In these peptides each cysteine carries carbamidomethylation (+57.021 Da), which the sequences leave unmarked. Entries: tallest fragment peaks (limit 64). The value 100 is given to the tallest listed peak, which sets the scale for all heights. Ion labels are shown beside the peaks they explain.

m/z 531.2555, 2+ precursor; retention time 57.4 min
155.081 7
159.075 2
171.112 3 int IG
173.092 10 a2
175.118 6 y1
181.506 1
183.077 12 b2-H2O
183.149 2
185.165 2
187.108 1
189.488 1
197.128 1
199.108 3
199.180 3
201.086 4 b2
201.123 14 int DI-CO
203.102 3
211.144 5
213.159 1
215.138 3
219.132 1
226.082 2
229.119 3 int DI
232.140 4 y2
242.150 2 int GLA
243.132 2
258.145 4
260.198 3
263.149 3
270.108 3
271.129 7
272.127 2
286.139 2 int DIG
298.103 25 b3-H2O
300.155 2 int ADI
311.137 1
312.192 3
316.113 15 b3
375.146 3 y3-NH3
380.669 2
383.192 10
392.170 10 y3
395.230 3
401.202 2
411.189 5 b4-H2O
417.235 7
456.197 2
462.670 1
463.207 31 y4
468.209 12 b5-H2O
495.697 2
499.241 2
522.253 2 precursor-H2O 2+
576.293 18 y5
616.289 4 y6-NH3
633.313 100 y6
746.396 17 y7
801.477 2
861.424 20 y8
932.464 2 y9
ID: EADIGLACGR (99%)
Calculated monoisotopic mass: 1060.4971 Da
Matched intensity: 77%
Neutral mass: 1060.496 Da
Residues the ladder does not order: none

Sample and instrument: In terms of species, the sample is from Aquifex aeolicus. The sample: strain: VF5; material: cells; medium: SME mineral medium with thiosulfate under H2/CO2; time: late exponential phase; extract: total protein extract (5% SDS), S-Trap digestion. Protein cleavage by trypsin. Fragmentation by HCD; spectra measured on Q Exactive.